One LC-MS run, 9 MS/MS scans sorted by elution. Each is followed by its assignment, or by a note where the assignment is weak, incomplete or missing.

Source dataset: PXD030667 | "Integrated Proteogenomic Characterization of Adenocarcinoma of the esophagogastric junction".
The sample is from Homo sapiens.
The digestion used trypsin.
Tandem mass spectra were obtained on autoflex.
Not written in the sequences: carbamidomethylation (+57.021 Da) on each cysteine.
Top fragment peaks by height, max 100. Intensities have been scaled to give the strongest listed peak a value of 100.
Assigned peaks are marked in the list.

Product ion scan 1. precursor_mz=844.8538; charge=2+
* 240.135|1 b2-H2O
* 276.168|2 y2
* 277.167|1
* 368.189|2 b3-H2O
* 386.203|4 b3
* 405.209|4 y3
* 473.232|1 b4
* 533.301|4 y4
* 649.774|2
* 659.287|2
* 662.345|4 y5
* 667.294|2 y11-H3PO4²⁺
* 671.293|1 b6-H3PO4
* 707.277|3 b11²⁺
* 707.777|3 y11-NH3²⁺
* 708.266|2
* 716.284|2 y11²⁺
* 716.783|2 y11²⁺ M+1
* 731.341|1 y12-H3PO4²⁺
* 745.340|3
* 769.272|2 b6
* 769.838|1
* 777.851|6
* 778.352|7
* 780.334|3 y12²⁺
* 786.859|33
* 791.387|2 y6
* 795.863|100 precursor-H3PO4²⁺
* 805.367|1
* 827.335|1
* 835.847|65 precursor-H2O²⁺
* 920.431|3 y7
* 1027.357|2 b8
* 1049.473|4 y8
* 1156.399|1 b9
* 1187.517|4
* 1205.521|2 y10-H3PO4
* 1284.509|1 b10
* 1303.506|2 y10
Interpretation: EKQSS(+79.97)EEEEKETR
Match probability: 85%
Close rivals: EKQS(+79.97)SEEEEKETR, 10%
Elemental formula: C63H106N19O33P
Monoisotopic mass: 1687.6938 Da
Precursor mass error: -0.4 ppm
Intensity explained: 78%
Bonds covered: 11 of 12

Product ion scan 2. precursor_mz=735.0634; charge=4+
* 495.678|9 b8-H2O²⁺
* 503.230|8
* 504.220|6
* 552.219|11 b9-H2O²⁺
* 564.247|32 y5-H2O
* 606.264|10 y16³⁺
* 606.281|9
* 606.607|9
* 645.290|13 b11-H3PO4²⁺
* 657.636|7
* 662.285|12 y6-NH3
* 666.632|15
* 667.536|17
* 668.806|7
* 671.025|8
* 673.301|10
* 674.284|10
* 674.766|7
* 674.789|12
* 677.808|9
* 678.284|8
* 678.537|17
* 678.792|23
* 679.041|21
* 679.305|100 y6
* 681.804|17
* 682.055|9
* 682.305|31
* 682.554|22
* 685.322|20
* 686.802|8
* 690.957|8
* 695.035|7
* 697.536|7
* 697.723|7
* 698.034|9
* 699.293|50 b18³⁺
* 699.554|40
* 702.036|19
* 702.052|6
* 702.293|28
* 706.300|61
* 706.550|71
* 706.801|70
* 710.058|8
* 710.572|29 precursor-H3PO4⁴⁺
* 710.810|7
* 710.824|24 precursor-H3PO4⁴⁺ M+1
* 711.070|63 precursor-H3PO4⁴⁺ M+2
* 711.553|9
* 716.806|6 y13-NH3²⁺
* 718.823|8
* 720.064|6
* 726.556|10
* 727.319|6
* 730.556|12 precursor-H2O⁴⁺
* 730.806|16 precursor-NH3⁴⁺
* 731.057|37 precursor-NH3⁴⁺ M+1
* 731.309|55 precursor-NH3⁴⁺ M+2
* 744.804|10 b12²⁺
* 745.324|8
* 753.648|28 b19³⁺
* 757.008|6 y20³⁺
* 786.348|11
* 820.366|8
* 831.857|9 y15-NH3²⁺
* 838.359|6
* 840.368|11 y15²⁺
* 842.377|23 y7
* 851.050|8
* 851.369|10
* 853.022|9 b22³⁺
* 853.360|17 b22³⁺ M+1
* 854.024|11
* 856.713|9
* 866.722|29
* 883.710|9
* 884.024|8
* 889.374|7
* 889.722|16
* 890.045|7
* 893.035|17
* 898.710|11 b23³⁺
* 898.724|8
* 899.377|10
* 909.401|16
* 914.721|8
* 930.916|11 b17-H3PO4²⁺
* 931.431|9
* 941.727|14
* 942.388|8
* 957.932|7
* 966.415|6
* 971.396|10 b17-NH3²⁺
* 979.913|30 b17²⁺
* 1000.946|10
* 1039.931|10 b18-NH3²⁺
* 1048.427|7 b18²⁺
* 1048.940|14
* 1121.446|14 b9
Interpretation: KEEDS(+79.97)HTTLHETPTTGNHYPSNHQP
Match probability: 65%
Close rivals: KEEDSHT(+79.97)TLHETPTTGNHYPSNHQP, 15%; KEEDSHTT(+79.97)LHETPTTGNHYPSNHQP, 5%

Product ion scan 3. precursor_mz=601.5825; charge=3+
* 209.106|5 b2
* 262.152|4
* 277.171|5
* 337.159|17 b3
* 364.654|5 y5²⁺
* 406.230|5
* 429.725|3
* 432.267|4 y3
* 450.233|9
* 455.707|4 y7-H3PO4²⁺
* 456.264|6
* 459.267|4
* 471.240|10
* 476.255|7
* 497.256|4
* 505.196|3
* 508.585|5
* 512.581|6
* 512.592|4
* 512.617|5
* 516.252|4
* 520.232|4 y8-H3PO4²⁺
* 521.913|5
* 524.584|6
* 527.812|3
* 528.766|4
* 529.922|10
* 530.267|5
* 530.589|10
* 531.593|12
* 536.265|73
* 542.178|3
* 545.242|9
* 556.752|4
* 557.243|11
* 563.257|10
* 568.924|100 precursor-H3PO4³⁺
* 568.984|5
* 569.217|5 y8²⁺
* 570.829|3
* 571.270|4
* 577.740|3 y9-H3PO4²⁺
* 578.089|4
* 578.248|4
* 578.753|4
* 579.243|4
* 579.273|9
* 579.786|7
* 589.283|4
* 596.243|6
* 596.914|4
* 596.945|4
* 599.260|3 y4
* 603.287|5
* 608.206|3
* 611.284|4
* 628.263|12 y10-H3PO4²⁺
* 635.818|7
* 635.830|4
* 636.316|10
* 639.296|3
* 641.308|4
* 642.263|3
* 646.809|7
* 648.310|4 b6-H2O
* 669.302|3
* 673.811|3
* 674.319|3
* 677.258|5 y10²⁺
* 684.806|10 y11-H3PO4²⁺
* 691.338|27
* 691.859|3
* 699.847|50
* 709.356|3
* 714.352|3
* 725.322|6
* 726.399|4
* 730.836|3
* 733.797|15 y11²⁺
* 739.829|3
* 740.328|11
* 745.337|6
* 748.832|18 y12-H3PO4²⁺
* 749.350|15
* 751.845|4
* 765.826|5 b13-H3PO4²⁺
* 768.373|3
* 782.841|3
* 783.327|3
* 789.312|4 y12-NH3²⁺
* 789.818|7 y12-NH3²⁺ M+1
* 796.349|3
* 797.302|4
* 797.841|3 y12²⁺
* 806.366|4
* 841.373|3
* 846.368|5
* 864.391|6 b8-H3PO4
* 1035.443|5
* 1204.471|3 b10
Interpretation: AHQITDES(+79.97)LES(+79.97)TRR
Match probability: 85%
Close rivals: AHQITDES(+79.97)LEST(+79.97)RR, 10%
Elemental formula: C66H113N23O32P2
Monoisotopic mass: 1801.7397 Da
Precursor mass error: -7.8 ppm
Intensity explained: 31%
Bonds covered: 7 of 13

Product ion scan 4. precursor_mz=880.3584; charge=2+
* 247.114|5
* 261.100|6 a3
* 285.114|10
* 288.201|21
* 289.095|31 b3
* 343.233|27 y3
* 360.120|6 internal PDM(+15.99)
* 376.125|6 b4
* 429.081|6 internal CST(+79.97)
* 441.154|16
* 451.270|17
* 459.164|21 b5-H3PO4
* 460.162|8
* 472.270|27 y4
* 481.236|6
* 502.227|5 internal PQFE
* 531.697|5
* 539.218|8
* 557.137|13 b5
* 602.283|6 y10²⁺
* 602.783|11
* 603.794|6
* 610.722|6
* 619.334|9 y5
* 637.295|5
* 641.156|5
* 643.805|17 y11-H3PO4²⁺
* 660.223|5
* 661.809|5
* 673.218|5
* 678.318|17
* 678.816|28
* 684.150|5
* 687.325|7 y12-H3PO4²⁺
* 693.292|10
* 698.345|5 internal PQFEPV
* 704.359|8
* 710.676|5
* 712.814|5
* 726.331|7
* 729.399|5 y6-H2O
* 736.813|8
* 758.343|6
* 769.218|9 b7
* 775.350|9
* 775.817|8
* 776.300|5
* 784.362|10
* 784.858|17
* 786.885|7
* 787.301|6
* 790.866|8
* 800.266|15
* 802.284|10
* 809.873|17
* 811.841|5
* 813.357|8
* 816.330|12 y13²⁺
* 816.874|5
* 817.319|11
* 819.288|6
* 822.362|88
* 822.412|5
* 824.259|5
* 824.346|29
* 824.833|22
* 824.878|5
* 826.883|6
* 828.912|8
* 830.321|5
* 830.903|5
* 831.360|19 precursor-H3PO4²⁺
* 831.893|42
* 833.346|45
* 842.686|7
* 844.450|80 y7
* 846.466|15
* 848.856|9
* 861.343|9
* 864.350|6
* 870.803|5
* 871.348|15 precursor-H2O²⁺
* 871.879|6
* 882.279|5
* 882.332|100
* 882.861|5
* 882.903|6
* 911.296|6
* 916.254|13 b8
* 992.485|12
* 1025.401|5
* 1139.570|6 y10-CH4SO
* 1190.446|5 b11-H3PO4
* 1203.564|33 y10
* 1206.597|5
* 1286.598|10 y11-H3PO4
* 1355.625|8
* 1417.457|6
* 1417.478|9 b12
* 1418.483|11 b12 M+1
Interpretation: GACST(+79.97)PDM(+15.99)PQFEPVK
Match probability: 98%
Elemental formula: C71H111N18O28PS2
Monoisotopic mass: 1758.6994 Da
Precursor mass error: +1.6 ppm
Intensity explained: 33%
Bonds covered: 9 of 14

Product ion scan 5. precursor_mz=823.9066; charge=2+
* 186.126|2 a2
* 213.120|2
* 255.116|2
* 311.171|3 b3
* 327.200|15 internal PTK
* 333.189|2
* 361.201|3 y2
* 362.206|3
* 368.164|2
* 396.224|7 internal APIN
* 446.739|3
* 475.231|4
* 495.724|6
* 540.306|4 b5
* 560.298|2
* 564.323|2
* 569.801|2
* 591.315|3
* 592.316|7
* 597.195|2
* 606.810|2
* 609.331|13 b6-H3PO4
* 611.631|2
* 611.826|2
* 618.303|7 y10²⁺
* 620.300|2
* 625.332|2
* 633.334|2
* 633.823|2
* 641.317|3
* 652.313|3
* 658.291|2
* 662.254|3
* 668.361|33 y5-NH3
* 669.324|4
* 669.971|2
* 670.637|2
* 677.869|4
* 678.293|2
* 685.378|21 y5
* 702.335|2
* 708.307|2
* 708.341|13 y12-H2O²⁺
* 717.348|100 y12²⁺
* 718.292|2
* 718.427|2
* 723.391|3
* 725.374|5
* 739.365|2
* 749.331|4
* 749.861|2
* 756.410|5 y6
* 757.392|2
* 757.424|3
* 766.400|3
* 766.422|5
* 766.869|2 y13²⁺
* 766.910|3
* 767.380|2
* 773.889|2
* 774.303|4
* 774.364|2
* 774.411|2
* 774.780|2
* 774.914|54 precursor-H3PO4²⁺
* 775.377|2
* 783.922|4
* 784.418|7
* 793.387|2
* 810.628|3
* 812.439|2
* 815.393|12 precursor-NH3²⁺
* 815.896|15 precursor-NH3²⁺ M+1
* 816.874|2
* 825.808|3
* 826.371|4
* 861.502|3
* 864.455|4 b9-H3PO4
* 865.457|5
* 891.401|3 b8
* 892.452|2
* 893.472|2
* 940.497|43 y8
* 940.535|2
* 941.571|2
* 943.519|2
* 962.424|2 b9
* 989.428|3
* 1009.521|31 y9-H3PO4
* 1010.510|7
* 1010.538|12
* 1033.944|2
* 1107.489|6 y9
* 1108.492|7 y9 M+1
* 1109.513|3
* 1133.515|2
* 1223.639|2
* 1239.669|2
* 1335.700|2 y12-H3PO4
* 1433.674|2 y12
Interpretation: NVPTKS(+79.97)PSAPINWR
Match probability: 99%
Elemental formula: C70H112N21O23P
Monoisotopic mass: 1645.7978 Da
Precursor mass error: +0.5 ppm
Intensity explained: 65%
Bonds covered: 9 of 13

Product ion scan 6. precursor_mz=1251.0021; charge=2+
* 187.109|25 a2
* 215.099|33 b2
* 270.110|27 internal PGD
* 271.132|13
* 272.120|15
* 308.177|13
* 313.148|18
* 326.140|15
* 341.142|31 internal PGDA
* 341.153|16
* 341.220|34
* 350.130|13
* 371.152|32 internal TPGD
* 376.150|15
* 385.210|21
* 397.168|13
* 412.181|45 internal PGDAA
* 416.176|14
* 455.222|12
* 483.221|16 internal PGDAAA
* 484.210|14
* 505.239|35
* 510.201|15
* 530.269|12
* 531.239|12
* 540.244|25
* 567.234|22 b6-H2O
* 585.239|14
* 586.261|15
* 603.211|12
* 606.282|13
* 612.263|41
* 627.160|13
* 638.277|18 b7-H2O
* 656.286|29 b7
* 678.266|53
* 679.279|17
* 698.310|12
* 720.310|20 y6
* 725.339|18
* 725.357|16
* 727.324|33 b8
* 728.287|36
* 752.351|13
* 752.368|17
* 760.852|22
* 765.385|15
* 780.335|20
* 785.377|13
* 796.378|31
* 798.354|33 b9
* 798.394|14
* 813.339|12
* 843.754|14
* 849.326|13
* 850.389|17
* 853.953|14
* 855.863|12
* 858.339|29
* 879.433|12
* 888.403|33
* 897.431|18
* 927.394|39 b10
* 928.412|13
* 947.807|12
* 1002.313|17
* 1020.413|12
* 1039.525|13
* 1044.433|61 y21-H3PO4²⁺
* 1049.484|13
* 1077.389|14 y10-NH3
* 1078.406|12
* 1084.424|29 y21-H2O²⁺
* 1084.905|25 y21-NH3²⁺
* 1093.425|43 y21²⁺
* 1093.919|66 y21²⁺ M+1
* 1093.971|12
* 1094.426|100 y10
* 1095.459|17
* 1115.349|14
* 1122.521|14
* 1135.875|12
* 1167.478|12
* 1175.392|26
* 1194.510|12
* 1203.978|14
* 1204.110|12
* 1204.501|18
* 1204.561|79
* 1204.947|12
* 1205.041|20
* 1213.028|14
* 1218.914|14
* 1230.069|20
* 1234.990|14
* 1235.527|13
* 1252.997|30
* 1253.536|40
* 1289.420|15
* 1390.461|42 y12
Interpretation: DVTPGDAAAELAT(+79.97)DGDSDTDEEAR
Match probability: 70%
Close rivals: DVTPGDAAAELATDGDS(+79.97)DTDEEAR, 15%

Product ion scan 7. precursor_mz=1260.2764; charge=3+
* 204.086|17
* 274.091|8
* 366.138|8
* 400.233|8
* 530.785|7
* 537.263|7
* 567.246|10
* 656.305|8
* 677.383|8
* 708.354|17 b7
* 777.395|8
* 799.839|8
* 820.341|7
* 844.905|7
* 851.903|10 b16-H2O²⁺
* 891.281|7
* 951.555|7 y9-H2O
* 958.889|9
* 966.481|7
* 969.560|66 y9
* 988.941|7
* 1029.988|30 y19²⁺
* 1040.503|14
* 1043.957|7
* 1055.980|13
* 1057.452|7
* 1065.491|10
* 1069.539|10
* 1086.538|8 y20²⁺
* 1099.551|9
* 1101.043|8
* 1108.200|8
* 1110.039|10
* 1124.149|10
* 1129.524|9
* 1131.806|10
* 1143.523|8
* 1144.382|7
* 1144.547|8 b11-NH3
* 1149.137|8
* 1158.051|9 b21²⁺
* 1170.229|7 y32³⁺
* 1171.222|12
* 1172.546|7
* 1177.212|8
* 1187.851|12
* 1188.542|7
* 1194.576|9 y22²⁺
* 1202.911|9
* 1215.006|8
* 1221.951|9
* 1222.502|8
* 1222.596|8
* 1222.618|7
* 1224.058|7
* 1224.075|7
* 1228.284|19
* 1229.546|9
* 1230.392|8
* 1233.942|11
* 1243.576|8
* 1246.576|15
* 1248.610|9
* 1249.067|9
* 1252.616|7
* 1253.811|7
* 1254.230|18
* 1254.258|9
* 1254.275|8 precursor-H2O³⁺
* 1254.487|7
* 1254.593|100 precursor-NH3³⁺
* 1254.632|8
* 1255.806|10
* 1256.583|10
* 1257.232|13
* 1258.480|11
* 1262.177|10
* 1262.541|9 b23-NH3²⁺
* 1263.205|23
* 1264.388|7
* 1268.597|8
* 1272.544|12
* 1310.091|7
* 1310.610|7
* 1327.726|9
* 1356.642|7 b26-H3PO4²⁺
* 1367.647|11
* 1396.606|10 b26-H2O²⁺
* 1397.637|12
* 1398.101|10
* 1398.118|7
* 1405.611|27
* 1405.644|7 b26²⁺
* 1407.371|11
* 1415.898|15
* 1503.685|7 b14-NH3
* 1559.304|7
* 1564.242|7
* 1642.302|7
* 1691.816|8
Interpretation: QAAKPPDLNPETEESIPSRSS(+79.97)PEGPDPPVLTEVSK
Match probability: 35%
Close rivals: QAAKPPDLNPETEESIPS(+79.97)RSSPEGPDPPVLTEVSK, 10%; QAAKPPDLNPETEESIPSRS(+79.97)SPEGPDPPVLTEVSK, 10%; another sequence or form, 45%

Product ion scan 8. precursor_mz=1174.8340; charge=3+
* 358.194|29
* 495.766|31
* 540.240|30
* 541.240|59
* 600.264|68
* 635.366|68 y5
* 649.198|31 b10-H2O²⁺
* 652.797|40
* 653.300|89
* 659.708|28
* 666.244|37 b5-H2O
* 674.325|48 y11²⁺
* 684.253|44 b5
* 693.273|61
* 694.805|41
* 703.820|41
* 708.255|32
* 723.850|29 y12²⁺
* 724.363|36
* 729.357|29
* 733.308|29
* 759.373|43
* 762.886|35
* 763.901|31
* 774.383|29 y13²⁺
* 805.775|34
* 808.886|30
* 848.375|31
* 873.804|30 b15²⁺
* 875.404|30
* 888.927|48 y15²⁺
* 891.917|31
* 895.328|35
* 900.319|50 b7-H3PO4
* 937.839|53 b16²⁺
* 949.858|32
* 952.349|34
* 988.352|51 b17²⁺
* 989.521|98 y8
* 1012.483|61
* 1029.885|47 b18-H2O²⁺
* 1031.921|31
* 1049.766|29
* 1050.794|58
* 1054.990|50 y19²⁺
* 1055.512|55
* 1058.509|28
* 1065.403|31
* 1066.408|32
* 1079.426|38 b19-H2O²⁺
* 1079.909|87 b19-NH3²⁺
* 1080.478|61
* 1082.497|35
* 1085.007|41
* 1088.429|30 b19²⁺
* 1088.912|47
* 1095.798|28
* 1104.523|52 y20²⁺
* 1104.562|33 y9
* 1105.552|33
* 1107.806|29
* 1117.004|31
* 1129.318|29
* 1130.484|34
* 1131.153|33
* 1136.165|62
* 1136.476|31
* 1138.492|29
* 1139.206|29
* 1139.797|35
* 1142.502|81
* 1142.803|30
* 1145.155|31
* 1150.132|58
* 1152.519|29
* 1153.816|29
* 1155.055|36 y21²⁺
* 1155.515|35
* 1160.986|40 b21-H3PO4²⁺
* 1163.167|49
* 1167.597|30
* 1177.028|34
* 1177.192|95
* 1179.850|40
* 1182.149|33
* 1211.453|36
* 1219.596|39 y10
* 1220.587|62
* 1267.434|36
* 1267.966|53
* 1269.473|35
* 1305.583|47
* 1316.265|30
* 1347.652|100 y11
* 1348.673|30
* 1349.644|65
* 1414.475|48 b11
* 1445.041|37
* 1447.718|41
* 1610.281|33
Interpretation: RCS(+79.97)VTS(+79.97)M(+15.99)ESTVSSGTQTTVQDDPEQFEVIK
Match probability: 20%
Close rivals: RCS(+79.97)VTSM(+15.99)ES(+79.97)TVSSGTQTTVQDDPEQFEVIK, 15%; RCS(+79.97)VT(+79.97)SM(+15.99)ESTVSSGTQTTVQDDPEQFEVIK, 10%; RCSVTS(+79.97)M(+15.99)ES(+79.97)TVSSGTQTTVQDDPEQFEVIK, 10%; another sequence or form, 45%

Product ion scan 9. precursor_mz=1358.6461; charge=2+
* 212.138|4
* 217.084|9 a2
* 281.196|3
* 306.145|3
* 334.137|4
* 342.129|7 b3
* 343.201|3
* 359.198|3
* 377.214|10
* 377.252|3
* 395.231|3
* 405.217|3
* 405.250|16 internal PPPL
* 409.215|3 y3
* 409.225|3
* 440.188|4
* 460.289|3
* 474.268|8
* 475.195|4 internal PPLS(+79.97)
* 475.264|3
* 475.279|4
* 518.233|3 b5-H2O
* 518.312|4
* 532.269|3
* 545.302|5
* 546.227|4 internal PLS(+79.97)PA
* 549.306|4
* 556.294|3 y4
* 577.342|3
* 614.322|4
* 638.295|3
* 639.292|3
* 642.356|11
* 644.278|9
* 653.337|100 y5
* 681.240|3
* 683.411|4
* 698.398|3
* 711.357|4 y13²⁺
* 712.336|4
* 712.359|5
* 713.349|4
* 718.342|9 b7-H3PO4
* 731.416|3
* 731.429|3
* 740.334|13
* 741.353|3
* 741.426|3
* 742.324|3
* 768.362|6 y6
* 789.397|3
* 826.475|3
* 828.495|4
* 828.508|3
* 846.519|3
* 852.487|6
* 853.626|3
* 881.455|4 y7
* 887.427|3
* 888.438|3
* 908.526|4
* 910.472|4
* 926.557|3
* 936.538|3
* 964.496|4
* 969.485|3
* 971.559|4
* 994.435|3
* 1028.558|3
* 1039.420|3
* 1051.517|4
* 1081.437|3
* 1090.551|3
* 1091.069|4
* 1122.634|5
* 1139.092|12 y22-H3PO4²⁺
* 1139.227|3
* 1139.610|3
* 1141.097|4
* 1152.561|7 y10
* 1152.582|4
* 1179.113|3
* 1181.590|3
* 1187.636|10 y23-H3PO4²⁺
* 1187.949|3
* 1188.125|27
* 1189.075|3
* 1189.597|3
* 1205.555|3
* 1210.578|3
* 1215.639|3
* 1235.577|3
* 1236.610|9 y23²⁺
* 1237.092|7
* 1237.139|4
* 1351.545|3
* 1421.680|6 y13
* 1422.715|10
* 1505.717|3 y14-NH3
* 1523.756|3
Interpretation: DEPPPLS(+79.97)PAPLTPATPSSLDPFFSR
Match probability: 60%
Close rivals: DEPPPLSPAPLT(+79.97)PATPSSLDPFFSR, 25%; another sequence or form, 15%